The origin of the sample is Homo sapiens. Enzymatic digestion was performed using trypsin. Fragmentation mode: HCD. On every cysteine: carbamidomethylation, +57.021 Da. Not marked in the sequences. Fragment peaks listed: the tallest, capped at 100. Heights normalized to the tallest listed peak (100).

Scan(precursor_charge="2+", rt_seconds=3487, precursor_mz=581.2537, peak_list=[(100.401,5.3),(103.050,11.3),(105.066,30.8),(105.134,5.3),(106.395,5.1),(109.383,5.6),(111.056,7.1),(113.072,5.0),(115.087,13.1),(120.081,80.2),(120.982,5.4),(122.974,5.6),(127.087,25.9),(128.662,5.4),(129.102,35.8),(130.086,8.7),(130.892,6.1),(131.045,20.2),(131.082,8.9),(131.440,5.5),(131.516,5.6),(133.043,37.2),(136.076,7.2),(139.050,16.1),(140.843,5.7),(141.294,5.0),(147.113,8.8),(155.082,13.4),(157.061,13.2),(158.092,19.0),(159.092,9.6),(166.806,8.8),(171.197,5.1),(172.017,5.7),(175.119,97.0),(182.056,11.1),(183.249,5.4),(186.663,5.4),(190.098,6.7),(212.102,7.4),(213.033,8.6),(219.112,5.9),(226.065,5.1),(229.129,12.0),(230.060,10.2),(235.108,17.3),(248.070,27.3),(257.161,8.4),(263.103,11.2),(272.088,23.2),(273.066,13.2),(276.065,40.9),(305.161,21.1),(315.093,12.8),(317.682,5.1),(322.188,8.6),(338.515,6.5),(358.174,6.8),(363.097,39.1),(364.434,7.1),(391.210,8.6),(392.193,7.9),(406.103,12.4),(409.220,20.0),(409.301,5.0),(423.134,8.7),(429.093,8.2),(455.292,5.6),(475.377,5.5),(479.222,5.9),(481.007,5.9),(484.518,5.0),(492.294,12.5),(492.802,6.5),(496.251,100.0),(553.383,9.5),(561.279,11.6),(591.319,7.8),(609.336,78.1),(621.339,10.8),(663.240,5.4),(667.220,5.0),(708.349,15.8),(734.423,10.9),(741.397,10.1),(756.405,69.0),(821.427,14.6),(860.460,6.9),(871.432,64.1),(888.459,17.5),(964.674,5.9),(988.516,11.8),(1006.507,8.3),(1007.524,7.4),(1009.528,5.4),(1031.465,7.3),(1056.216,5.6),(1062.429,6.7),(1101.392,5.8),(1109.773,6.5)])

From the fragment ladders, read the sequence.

For the precursor at m/z 581.2537 in charge state 2+, the neutral mass is 1160.493 Da.

Stepping through the y ions from the C-terminus, beginning from water plus a proton (19.018):
y1 175.119: +156.101 = R
y2 322.188: +147.069 = F
y3 409.220: +87.032 = S
y4 496.251: +87.031 = S
y5 609.336: +113.085 = L/I
y6 756.405: +147.069 = F
y7 871.432: +115.027 = D
y8 1031.465: +160.033 = C(+57.02)
Remainder from the last y ion to MH+: 130.04 = S with the terminal +43.01

b ions: N-terminus first, starting mass one proton (1.007):
b1 131.045: +130.038 = S with the terminal +43.01
b3 406.103: +275.058 = maybe C(+57.02) + D; order not shown

Peptide matched to the spectrum: [Carbamyl]-SCDFLSSFR, computed mass 1160.492 Da. The steps do not tell L from I, so the letters chosen there are not shown by the ladders.

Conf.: 99%
What each peak is: 175.119 [y1], 322.188 [y2], 409.220 [y3], 496.251 [y4], 609.336 [y5], 756.405 [y6], 871.432 [y7], 1031.465 [y8], 131.045 [b1], 406.103 [b3], 158.092 [y1-NH3], 305.161 [y2-NH3], 391.210 [y3-H2O], 392.193 [y3-NH3], 479.222 [y4-NH3], 273.066 [b2-H2O], 103.050 [a1], 235.108 [int SF], 248.070 [int CD-CO], 263.103 [int DF], 276.065 [int CD], 423.134 [int CDF], 120.081 [Imm-F], 133.043 [Imm-C(cam)]